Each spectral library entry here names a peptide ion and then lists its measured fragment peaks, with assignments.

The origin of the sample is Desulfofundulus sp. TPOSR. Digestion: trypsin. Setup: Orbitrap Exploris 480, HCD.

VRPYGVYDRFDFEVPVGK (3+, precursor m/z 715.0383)
  102.056 : 4 (imm E)
  120.081 : 5 (b2-17(2+))
  129.103 : 27 (y1-18)
  130.087 : 12 (y1-17)
  136.076 : 7 (imm Y)
  147.113 : 21 (y1)
  169.134 : 10 (VP-28 internal)
  185.166 : 22
  186.124 : 16 (y2-18)
  187.108 : 4 (y2-17)
  197.129 : 7 (VP internal)
  204.135 : 75 (y2)
  213.088 : 3
  213.161 : 12
  239.151 : 22 (b2-17)
  254.151 : 6 (PVG internal)
  256.178 : 13 (b2)
  303.204 : 5 (y3)
  328.115 : 8
  382.249 : 5 (y4-18)
  400.257 : 54 (y4)
  427.180 : 3
  499.326 : 9 (y5)
  520.311 : 4
  553.797 : 4 (b9(2+))
  597.321 : 6 (y10(2+))
  608.788 : 7
  657.356 : 5
  658.330 : 5
  672.388 : 3 (b6)
  676.332 : 3 (b11-17(2+))
  684.841 : 32 (b11(2+))
  695.305 : 4 (PYGVYD internal)
  706.383 : 8
  709.371 : 4 (precursor-17(3+))
  758.374 : 11 (b12(2+))
  775.438 : 6 (y7)
  794.385 : 3
  808.900 : 10
  814.396 : 5
  822.898 : 100 (b13(2+))
  837.435 : 4
  850.933 : 4
  858.436 : 26
  872.433 : 92 (b14(2+))
  887.510 : 8
  888.516 : 14
  920.961 : 13 (b15(2+))
  938.482 : 4
  944.472 : 12 (y16(2+))
  950.478 : 10 (b8)
  956.495 : 37
  970.494 : 42 (b16(2+))
  985.001 : 3
  985.514 : 5
  999.005 : 21 (b17(2+))
  1001.557 : 4
  1002.557 : 11
  1008.013 : 10
  1053.503 : 6
  1216.575 : 22
  1389.618 : 5
  1488.688 : 5
  1489.703 : 5
Estimated confidence: almost certain, 99%

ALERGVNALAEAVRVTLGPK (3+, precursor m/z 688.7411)
  120.081 : 18
  129.103 : 61 (y1-18)
  136.076 : 13
  143.119 : 10
  147.113 : 11 (y1)
  157.134 : 15 (a2)
  175.120 : 13
  185.129 : 12 (b2)
  185.165 : 13
  187.145 : 21
  214.156 : 9
  226.156 : 12 (y2-18)
  230.150 : 11
  244.166 : 37 (y2)
  301.188 : 34 (y3)
  406.226 : 23 (b8(2+))
  414.271 : 9 (y4)
  448.224 : 11
  462.769 : 13 (b9(2+))
  470.803 : 27 (y9(2+))
  471.295 : 13
  562.810 : 11 (b11(2+))
  570.837 : 10 (y11(2+))
  584.352 : 9 (y17(3+))
  590.313 : 9
  603.351 : 42
  603.848 : 100
  644.339 : 9
  669.721 : 9
  671.356 : 35
  672.336 : 19
  674.062 : 11
  674.728 : 14
  682.725 : 14 (precursor-18(3+))
  683.066 : 35 (precursor-17(3+))
  726.410 : 10
  740.405 : 10 (b7)
  756.079 : 10
  770.446 : 9
  773.750 : 10
  779.757 : 12
  797.960 : 16 (y16(2+))
  798.462 : 19 (y16(2+)+i)
  811.443 : 33 (b8)
  825.967 : 19 (b16(2+))
  860.504 : 9
  868.515 : 20
  882.513 : 43 (b17(2+))
  897.016 : 14
  911.026 : 100 (b18(2+))
  924.536 : 11 (b9)
  925.523 : 10
  932.521 : 16
  940.563 : 16
  941.582 : 9
  968.540 : 19
  969.058 : 25
  995.562 : 10 (b10)
  1054.556 : 10
  1069.642 : 14 (y10)
  1108.623 : 10
  1109.629 : 13
  1124.600 : 16 (b11)
  1140.678 : 14 (y11)
Estimated confidence: almost certain, 99%

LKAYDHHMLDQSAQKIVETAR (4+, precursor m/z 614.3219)
  101.071 : 5 (imm Q)
  110.072 : 10 (imm H)
  129.103 : 100
  175.120 : 4 (y1)
  225.160 : 2 (b2-17)
  228.136 : 3
  239.152 : 2
  240.135 : 6
  242.187 : 7 (b2)
  347.204 : 6 (y3)
  408.753 : 3 (y7(2+))
  419.224 : 3
  433.220 : 2 (b7(2+))
  464.274 : 3 (y8-17(2+))
  476.249 : 11 (y4)
  478.231 : 3 (KAYD internal)
  487.193 : 2 (AYDH internal)
  575.317 : 31 (y5)
  576.639 : 6
  581.807 : 3
  582.049 : 4
  586.054 : 4 (y20(4+))
  586.302 : 6 (y20(4+)+i)
  586.553 : 5 (y20(4+)+2i)
  591.339 : 3
  607.336 : 3 (y11-17(2+))
  610.325 : 3
  610.834 : 2
  621.989 : 10 (y16(3+))
  624.256 : 3
  660.665 : 3
  673.361 : 4 (y12(2+))
  688.402 : 27 (y6)
  699.302 : 3
  699.809 : 3
  711.336 : 2
  711.836 : 3 (b12-17(2+))
  714.689 : 5 (y18(3+))
  715.021 : 7 (y18(3+)+i)
  715.683 : 3
  720.342 : 2 (b12(2+))
  720.838 : 3 (b12(2+)+i)
  728.383 : 4 (b6)
  729.904 : 8 (y13(2+))
  732.363 : 5
  732.696 : 11
  738.367 : 31 (y19(3+))
  738.701 : 57 (y19(3+)+i)
  747.354 : 3 (b13-17(2+))
  755.863 : 4 (b13(2+))
  763.347 : 3
  775.391 : 3
  781.069 : 6 (y20(3+))
  781.401 : 11 (y20(3+)+i)
  795.426 : 12 (y14(2+))
  816.498 : 11 (y7)
  819.892 : 4 (b14(2+))
  820.394 : 5 (b14(2+)+i)
  863.955 : 7 (y15(2+))
  864.456 : 9 (y15(2+)+i)
  865.438 : 3 (b7)
  944.559 : 7 (y8)
  983.409 : 3
  1015.601 : 3 (y9)
Estimated confidence: almost certain, 99%